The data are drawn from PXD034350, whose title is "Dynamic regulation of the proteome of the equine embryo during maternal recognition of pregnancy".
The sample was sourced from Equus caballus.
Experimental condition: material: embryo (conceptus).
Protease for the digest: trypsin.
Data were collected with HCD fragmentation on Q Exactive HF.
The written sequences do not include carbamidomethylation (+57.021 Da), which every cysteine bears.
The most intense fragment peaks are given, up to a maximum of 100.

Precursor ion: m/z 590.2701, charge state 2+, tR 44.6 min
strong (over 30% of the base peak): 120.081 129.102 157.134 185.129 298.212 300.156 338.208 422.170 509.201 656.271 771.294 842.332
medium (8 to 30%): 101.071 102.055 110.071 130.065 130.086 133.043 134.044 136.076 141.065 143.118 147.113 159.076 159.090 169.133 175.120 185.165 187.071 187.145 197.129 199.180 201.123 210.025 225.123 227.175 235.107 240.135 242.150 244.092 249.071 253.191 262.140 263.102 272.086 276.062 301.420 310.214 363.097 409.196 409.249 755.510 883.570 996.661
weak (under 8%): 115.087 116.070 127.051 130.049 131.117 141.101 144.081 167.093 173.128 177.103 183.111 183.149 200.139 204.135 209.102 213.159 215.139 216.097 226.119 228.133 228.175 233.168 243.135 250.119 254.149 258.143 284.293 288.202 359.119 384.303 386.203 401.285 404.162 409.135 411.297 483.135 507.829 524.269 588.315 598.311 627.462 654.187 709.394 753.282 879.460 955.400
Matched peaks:
147.113  y1 +K
262.140  y2 +D
422.170  y3 +C
509.201  y4 +S
656.271  y5 +F
771.294  y6 +D
842.332  y7 +A
225.123  b2 +(-17.03)-QL
338.208  b3 +L
409.249  b4 +A
524.269  b5 +D
129.102  y1-H2O
130.086  y1-NH3
404.162  y3-H2O
753.282  y6-H2O
197.129  a2
310.214  a3
157.134  internal LA-CO
159.076  internal AD-CO
185.129  internal LA
187.071  internal AD
199.180  internal LL-CO
227.175  internal LL
235.107  internal FS
263.102  internal DF
276.062  internal CD
298.212  internal LLA
300.156  internal LAD
363.097  internal SCD
101.071  Imm-Q
120.081  Imm-F
133.043  Imm-C(cam)
Rank 1: (-17.03)-QLLADFSCDK, 0.99
PTMs: cyclisation to pyroglutamate on the N-terminus | Monoisotopic mass: 1178.5278 Da | Explained intensity: 63% | Backbone bonds with an ion: 8 of 9 | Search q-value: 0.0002